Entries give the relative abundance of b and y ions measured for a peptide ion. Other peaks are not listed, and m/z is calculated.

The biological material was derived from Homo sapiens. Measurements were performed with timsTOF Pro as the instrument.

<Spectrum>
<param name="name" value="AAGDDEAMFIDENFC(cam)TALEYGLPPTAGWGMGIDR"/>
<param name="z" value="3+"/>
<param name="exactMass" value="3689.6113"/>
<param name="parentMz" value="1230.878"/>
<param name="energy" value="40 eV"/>
<moz>460.251 629.306 648.313 860.412 1002.996 1021.430 1136.456 1160.552 1278.088 1335.602 1379.542</moz>
<h>41 100 34 31 69 16 20 21 40 71 53</h>
<label>"y4" "y12^2" "y6" "y16^2" "y19^2" "b10" "b11" "y11" "y23^2" "y24^2" "b13"</label>
</Spectrum>

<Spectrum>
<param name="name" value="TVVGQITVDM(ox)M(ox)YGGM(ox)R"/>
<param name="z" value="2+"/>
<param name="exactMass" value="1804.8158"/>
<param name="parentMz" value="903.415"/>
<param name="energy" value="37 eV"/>
<moz>300.192 357.213 379.176 436.197 485.272 598.356 599.261 699.404 746.296 798.472 893.331 913.499 1008.358 1107.427 1207.570 1208.474 1321.558 1506.639</moz>
<h>37 23 52 39 26 100 42 16 18 76 15 4 26 26 20 32 45 19</h>
<label>"b3" "b4" "y3" "y4" "b5" "b6" "y5" "b7" "y6" "b8" "y7" "b9" "y8" "y9" "b11" "y10" "y11" "y13"</label>
</Spectrum>

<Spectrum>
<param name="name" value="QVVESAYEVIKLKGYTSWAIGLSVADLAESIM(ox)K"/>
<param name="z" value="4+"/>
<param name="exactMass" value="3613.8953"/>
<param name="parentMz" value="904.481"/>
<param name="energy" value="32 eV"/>
<moz>294.148 494.264 543.277 623.307 646.842 694.344 807.428 904.993 922.455 993.492 1041.549</moz>
<h>78 77 74 65 100 83 43 100 84 78 23</h>
<label>"y2" "y4" "b5" "y5" "y12^2" "y6" "y7" "b16^2" "y8" "y9" "b18^2"</label>
</Spectrum>

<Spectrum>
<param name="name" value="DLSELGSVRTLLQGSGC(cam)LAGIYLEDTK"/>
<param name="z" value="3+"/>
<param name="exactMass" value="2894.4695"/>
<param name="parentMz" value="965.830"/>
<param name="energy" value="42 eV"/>
<moz>492.230 641.821 706.891 768.377 862.930 881.461 938.483 1009.520 1097.580 1169.607 1171.632 1202.631 1226.149 1284.716 1412.774</moz>
<h>88 79 9 79 64 81 67 51 9 93 33 22 100 73 25</h>
<label>"y4" "y11^2" "b13^2" "y6" "y16^2" "y7" "y8" "y9" "y20^2" "y22^2" "b11" "b23^2" "y23^2" "b12" "b13"</label>
</Spectrum>

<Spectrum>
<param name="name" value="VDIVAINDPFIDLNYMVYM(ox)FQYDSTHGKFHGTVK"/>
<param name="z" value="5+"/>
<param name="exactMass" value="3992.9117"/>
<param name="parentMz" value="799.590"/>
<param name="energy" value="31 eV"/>
<moz>328.187 427.255 498.292 725.419 738.865 802.894 840.446 876.429 937.499 1031.478 1081.012</moz>
<h>48 58 71 47 100 79 38 91 70 49 79</h>
<label>"b3" "b4" "b5" "b7" "y13^2" "y14^2" "b8" "y15^2" "b9" "y17^2" "y18^2"</label>
</Spectrum>

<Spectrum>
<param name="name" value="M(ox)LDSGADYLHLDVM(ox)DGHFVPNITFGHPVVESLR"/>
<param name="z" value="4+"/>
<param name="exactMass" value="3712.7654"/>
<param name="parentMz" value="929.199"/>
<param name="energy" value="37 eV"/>
<moz>261.127 375.235 376.154 463.186 504.278 520.207 570.812 603.346 706.271 783.425 799.467 854.863 906.494 936.526 993.548 1003.534 1134.565 1140.616</moz>
<h>76 77 27 51 50 63 100 28 58 48 98 37 66 66 26 58 16 30</h>
<label>"b2" "y3" "b3" "b4" "y4" "b5" "y10^2" "y5" "b7" "y14^2" "y7" "b15^2" "y16^2" "y8" "y9" "y18^2" "y20^2" "y10"</label>
</Spectrum>